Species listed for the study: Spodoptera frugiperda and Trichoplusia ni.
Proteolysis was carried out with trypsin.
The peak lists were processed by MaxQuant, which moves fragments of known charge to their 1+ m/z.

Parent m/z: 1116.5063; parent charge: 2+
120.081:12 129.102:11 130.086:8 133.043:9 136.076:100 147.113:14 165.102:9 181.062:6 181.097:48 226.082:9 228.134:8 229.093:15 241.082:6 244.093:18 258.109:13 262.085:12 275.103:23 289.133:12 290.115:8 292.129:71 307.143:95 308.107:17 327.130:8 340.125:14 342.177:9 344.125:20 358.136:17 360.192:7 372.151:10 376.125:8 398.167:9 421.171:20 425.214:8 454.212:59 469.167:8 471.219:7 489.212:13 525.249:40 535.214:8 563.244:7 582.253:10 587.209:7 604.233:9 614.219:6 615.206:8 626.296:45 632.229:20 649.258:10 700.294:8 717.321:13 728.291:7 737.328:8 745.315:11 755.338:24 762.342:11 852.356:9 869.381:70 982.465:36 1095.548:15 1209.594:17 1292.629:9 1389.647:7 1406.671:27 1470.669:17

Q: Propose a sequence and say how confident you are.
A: YQENNINM[+15.9949]NLINETAFC[+57.0215]K 99%

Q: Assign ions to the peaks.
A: 120.081 F immonium; 129.102 y1-H2O; 130.086 y1-NH3; 133.043 C(cam) immonium; 136.076 Y immonium; 147.113 y1; 226.082 internal EN-H2O; 228.134 internal NI; 229.093 internal NN; 244.093 internal EN; 258.109 internal QE; 262.085 internal NM[+15.9949]; 275.103 b2-NH3; 289.133 y2-H2O; 290.115 y2-NH3; 292.129 b2; 307.143 y2; 308.107 internal FC[+57.0215]; 340.125 internal ENN-H2O; 342.177 internal NNI; 358.136 internal ENN; 372.151 internal QEN; 421.171 b3; 454.212 y3; 471.219 internal ENNI; 489.212 internal NINM[+15.9949]; 525.249 y4; 535.214 b4; 626.296 y5; 632.229 b5-NH3; 649.258 b5; 737.328 y6-H2O; 745.315 b6-NH3; 755.338 y6; 762.342 b6; 852.356 y7-NH3; 869.381 y7; 982.465 y8; 1095.548 y9; 1209.594 y10; 1292.629 y11-CH4SO; 1406.671 y12-CH4SO; 1470.669 y12

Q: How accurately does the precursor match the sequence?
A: Referenced to the computed m/z of 1116.5066, the error is -0.3 ppm.

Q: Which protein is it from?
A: Uncharacterized protein LOC118270264 (LOC118270264, A0A9R0D6B1, Spodoptera frugiperda), residues 372 to 389; number of other genes with the same peptide: 1.

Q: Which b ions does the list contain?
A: b2, b3, b4, b5 and b6.

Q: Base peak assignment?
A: The m/z 136.076 peak is Y immonium, meaning the immonium ion of tyrosine.